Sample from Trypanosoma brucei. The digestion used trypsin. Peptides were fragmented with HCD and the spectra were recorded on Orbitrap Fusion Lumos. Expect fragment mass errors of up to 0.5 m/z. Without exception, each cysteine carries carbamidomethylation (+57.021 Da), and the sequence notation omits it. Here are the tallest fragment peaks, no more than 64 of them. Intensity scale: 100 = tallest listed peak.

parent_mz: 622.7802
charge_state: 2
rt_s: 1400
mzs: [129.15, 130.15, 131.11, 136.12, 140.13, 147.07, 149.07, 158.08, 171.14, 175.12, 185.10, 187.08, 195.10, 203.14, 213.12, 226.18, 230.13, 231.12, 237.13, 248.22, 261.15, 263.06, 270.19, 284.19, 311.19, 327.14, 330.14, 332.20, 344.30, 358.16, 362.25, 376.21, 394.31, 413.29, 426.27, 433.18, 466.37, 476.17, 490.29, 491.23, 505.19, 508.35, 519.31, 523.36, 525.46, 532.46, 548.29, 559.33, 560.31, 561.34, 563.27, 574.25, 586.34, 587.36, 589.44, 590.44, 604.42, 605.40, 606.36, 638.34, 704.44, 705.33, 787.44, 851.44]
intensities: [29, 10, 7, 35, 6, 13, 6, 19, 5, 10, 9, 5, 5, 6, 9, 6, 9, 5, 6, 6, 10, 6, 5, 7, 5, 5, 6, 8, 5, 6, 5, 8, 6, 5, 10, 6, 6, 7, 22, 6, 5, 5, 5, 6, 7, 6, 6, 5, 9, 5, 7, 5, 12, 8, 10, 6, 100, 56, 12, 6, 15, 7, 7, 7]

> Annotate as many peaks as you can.
y1 +K (147.07), y2 +N (261.15), y3 +A (332.20), y4 +T (433.18), y5 +G (490.29), y6 +V (589.44), y7 +D (704.44), y8 +M[Oxidation] (851.44), y8²⁺ (426.27), b2 +ET (231.12), b3 +Y (394.31), y1-H2O (129.15), b2-H2O (213.12), b3-H2O (376.21), b5-H2O (638.34), a2 (203.14), Y immonium (136.12), y5 isotope (491.23), y7 isotope (705.33)

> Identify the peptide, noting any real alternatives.
ETYM[Oxidation]DVGTANK
Estimated confidence: near certain, 99%
Alternatives: none close

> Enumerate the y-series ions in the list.
y1, y2, y3, y4, y5, y6, y7 and y8.